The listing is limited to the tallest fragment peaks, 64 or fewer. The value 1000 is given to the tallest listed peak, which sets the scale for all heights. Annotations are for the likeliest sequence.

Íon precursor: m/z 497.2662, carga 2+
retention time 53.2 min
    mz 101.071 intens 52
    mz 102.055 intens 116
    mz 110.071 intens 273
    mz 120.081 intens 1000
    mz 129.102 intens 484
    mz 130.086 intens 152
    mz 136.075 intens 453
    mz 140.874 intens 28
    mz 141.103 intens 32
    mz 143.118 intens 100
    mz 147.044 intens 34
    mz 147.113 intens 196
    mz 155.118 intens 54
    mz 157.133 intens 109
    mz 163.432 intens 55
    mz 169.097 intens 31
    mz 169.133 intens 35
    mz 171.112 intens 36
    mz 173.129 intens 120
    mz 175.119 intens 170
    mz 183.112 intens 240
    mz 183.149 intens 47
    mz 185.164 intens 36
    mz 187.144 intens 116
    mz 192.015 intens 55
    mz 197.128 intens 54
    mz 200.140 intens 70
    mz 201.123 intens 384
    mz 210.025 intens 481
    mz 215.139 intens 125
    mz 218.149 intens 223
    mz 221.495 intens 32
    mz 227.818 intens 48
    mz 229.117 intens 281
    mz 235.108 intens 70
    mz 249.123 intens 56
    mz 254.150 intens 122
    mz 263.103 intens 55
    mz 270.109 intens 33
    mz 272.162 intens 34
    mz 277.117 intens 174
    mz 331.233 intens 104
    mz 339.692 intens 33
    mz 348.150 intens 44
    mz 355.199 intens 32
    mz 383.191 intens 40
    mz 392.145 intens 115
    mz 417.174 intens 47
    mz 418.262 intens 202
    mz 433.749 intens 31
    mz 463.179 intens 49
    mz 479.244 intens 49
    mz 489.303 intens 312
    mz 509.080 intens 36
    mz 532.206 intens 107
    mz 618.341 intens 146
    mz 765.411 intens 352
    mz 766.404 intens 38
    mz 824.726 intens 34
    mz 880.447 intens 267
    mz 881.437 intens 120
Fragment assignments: {"y1 +K": 147.11, "y2 +A": 218.15, "y3 +L": 331.23, "y4 +S": 418.26, "y5 +A": 489.30, "y6 +E": 618.34, "y7 +F": 765.41, "y8 +D": 880.45, "b2 +ID": 229.12, "y1-H2O": 129.10, "y1-NH3": 130.09, "y2-H2O": 200.14, "a2": 201.12, "int. DF-CO": 235.11, "int. FE-CO": 249.12, "int. ASL-H2O": 254.15, "int. DF": 263.10, "int. ASL": 272.16, "int. FE": 277.12, "int. DFE": 392.15, "int. DFEA": 463.18, "Imm-E": 102.06, "Imm-F": 120.08}
Suggested sequence: IDFEASLAK
Estimated probability: 0.99
Formula: C45H72N10O15
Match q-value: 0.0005
Measured neutral mass: 992.518 Da
Residues whose order the peaks leave open: none

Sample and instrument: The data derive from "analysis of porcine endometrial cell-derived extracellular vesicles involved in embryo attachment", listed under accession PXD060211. The sample originates from Sus scrofa domesticus. Experimental condition: strain: primary endometrial cells; material: extracellular vesicles from cell culture medium; medium: DMEM without fetal bovine serum. For digestion, trypsin was used. Run on Q Exactive.